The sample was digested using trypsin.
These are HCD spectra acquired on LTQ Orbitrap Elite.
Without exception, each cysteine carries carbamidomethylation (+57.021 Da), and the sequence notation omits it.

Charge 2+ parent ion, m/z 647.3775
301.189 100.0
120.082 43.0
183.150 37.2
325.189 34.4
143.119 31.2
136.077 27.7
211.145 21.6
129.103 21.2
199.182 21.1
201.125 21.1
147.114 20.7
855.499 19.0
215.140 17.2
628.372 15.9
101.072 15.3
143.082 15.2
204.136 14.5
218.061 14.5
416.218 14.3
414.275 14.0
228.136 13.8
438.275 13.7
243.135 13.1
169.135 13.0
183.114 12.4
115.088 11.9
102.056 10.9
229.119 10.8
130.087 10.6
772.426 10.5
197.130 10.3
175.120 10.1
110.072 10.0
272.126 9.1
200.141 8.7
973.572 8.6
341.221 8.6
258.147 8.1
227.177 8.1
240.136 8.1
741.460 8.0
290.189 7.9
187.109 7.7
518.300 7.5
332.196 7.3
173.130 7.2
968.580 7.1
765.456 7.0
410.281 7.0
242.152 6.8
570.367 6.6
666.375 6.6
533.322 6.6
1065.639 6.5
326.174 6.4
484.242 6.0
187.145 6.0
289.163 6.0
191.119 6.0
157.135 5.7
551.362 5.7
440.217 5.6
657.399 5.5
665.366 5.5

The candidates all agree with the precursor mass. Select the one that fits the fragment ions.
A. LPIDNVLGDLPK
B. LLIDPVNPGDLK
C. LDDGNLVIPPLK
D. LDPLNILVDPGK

D; LDPLNILVDPGK. Series b and y, matched ions: 5 for A, 3 for B, 4 for C and 12 for D.

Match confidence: 0.99
Fragment matches: 129.103 [y1-H2O], 130.087 [y1-NH3], 147.114 [y1], 187.109 [y2-NH3], 201.125 [a2], 204.136 [y2], 229.119 [b2], 301.189 [y3], 325.189 [int PLN], 326.174 [b3], 341.221 [int LNI], 416.218 [y4], 438.275 [int PLNI], 440.217 [int DPLN], 533.322 [y10++], 551.362 [int PLNIL], 628.372 [y6], 741.460 [y7], 855.499 [y8], 968.580 [y9], 1065.639 [y10]